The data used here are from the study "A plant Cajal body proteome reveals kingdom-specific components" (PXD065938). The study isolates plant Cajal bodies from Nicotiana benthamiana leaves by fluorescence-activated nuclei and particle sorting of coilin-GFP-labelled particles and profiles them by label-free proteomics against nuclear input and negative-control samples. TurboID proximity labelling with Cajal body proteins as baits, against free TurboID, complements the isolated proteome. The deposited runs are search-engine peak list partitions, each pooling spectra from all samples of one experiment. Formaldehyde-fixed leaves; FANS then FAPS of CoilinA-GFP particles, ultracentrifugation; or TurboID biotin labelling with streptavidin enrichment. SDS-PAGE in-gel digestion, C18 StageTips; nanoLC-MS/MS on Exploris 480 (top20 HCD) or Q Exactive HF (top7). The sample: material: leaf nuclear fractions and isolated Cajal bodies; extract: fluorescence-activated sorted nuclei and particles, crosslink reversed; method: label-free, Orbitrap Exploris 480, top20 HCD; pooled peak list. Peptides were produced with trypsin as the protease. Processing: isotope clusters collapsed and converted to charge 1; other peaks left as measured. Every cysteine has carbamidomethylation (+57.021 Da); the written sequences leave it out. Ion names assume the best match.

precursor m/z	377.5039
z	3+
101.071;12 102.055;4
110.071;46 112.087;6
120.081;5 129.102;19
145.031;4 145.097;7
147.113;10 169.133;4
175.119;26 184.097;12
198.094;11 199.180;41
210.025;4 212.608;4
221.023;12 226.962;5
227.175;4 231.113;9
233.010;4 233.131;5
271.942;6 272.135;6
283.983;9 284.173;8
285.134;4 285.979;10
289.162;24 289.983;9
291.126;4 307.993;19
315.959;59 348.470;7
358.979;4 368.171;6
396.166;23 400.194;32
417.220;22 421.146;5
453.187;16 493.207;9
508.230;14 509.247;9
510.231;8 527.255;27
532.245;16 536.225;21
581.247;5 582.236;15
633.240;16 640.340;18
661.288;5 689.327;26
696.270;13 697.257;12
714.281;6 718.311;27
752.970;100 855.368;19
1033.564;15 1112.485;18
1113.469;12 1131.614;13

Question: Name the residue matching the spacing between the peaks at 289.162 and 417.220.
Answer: Gap 128.058: glutamine (Q), residue mass 128.059.

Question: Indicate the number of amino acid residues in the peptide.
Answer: It contains 9 residues.

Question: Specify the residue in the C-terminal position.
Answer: That is arginine (R).

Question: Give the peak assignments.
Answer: 175.119 y1 +R; 289.162 y2 +N; 417.220 y3 +Q; 532.245 y4 +D; 661.288 y5 +E; 718.311 y6 +G; 855.368 y7 +H; 714.281 b6; 272.135 y2-NH3; 400.194 y3-NH3; 493.207 y8-NH3++; 396.166 b3-NH3; 198.094 b3-H2O++; 453.187 b4-NH3; 581.247 b5-H2O; 582.236 b5-NH3; 291.126 b5-H2O++; 696.270 b6-H2O; 697.257 b6-NH3; 101.071 a1; 102.055 imm E; 110.071 imm H; 112.087 imm R-NH3; 120.081 imm F

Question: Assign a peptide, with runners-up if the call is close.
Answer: QFHGEDQNR
Match probability: 99%
Lower-ranked matches: none

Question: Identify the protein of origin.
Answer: Coilin isoform X1 (LOC104236869, A0A1U7XEA1, Nicotiana sylvestris), residues 377 to 385 (shared; other genes: 3).

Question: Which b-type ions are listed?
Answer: b6.